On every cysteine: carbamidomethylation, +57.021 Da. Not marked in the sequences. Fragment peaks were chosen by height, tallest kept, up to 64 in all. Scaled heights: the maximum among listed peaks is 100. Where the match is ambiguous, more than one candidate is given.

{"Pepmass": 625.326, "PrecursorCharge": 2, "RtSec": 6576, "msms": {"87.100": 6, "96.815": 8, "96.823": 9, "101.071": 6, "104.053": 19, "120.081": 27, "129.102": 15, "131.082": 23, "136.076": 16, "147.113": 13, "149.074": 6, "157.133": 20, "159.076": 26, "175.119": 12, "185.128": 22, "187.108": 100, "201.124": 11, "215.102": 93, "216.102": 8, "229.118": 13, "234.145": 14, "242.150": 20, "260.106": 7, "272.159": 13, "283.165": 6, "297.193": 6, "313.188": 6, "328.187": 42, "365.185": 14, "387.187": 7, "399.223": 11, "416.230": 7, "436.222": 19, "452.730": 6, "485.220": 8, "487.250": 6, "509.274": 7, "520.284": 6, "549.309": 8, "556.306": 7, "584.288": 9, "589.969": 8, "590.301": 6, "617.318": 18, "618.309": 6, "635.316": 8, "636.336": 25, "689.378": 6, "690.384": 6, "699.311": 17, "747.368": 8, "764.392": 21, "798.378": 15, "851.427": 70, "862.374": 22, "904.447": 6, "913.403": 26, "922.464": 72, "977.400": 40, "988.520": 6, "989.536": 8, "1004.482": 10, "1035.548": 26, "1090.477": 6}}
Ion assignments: y1 = 147.113, y2 = 234.145, y3 = 365.185, y4 = 436.222, y5 = 549.309, y6 = 636.336, y7 = 764.392, y8 = 851.427, y9 = 922.464, y10 = 1035.548, b2 = 215.102, b3 = 328.187, b4 = 399.223, y1-H2O = 129.102, y7-NH3 = 747.368, y9-H2O = 904.447, y9-H2O(2+) = 452.730, y10-H2O(2+) = 509.274, a2 = 187.108, LA-CO internal = 157.133, LA internal = 185.128, SL internal = 201.124, Q immonium = 101.071, M immonium = 104.053
Plausible peptides:
1) DVLASQSLAMSK - 0.99
Elemental formula: C52H92N14O19S; Theoretical neutral mass: 1248.6384 Da; Backbone bonds with an ion: 10 of 11; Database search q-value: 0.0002
Likely interfering peptide: SAIDYDVM(ox)YR (2+), giving b2 = 159.076, y1 = 175.119, b3 = 272.159, b4 = 387.187, y3 = 485.220, y4 = 584.288, y5 = 699.311, y6 = 862.374, y7 = 977.400

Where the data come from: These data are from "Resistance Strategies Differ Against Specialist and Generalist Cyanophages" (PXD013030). Digestion: trypsin. MS2 spectra: HCD, acquired on Q Exactive.